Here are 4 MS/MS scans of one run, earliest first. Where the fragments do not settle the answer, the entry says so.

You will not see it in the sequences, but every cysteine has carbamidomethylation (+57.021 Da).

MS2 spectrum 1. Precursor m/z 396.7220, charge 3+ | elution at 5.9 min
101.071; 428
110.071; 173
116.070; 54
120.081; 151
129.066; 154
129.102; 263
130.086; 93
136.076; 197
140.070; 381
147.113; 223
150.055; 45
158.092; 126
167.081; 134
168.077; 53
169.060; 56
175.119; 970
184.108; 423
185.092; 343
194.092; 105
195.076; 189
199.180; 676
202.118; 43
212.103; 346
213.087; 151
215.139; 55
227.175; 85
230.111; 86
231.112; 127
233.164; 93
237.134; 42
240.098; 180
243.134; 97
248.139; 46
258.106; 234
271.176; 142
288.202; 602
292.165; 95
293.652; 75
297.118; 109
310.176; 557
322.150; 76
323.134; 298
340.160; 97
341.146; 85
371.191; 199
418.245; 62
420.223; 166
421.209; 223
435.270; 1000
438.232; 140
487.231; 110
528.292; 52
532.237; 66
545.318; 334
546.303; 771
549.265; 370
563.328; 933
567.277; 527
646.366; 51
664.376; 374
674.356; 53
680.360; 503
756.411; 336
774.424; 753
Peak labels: none
Assignment: unassigned
Neutral mass: 1187.144 Da

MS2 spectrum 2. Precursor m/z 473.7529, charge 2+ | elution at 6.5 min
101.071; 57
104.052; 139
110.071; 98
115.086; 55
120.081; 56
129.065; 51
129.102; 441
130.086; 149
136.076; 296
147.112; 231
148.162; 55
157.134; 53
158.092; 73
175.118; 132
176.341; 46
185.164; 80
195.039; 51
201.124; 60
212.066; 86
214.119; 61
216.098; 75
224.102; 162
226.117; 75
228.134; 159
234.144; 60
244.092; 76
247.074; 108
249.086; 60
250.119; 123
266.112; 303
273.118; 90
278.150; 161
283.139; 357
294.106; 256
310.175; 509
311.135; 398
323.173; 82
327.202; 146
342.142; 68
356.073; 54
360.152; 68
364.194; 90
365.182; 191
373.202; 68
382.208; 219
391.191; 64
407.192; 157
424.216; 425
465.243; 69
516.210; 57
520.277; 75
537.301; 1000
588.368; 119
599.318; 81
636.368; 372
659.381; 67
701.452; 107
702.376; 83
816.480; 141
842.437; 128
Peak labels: none
Assignment: none found
Neutral mass: 945.491 Da

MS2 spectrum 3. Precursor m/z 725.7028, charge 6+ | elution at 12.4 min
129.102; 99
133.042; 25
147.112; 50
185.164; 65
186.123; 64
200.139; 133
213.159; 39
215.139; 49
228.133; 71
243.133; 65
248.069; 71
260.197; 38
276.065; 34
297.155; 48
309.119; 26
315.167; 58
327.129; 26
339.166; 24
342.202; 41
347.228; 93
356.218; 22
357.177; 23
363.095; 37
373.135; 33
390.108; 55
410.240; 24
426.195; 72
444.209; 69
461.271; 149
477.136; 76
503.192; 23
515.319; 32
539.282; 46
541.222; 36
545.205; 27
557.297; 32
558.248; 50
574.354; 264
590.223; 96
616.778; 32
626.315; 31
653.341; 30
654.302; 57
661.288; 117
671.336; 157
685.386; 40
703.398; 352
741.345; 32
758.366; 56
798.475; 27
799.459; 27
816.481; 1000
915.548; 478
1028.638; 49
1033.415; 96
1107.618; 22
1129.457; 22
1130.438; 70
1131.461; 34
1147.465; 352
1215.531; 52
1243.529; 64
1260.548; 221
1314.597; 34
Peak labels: none
Assignment: no reliable match
Neutral mass: 4348.173 Da

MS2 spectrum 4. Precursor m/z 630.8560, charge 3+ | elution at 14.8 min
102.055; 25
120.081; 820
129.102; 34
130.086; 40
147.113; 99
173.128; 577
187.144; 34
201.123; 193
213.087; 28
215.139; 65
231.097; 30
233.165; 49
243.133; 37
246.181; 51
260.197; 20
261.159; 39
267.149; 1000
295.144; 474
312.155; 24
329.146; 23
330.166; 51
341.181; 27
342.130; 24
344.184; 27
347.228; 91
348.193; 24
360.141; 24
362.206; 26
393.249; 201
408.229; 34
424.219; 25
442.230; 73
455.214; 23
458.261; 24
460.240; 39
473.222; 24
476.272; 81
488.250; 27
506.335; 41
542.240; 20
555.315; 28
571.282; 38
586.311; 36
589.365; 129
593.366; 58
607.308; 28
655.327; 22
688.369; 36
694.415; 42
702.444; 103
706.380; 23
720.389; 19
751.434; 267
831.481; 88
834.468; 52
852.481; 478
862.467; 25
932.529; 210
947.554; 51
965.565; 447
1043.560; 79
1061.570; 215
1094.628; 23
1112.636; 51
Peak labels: none
Assignment: unknown
Neutral mass: 1889.546 Da

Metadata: Cell line proteomes, deep-scale with peptide fractionation; LC-MS/MS on an Orbitrap Fusion Lumos; reanalysed with MaxQuant. The digesting enzyme was trypsin. What were the spectra measured on? Orbitrap Fusion Lumos.